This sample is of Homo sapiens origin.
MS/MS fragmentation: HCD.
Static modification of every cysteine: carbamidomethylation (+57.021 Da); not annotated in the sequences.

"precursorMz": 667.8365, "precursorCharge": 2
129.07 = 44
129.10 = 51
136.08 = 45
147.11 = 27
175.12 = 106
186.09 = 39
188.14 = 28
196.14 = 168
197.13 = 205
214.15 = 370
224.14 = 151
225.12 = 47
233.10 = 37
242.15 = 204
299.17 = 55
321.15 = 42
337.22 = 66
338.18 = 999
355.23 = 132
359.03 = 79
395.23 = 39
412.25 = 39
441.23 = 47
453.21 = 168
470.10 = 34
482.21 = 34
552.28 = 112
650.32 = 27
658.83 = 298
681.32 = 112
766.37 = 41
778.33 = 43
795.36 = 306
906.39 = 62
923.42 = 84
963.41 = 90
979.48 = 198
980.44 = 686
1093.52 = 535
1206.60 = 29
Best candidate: QLLGQNEVDYR (confidence 99%)
Modified residues: none
Chemical formula: C57H91N17O20
Protein: Uridine-cytidine kinase 2 (UCK2, Q9BZX2)
Observed mass: 1333.658 Da
Order not shown by the fragments: none
Marked peaks: 136.08 Imm-Y; 175.12 y1+; 186.09 int. GQ; 214.15 a2+; 224.14 b2-H2O+; 225.12 b2-NH3+; 242.15 b2+; 299.17 int. LGQ; 321.15 y2-NH3+; 337.22 b3-H2O+; 338.18 y2+; 355.23 b3+; 395.23 b4-NH3+; 412.25 b4+; 453.21 y3+; 482.21 y8-NH3++; 552.28 y4+; 658.83 prec-H2O++; 681.32 y5+; 766.37 b7-NH3+; 778.33 y6-NH3+; 795.36 y6+; 906.39 y7-NH3+; 923.42 y7+; 963.41 y8-NH3+; 979.48 b9-H2O+; 980.44 y8+; 1093.52 y9+; 1206.60 y10+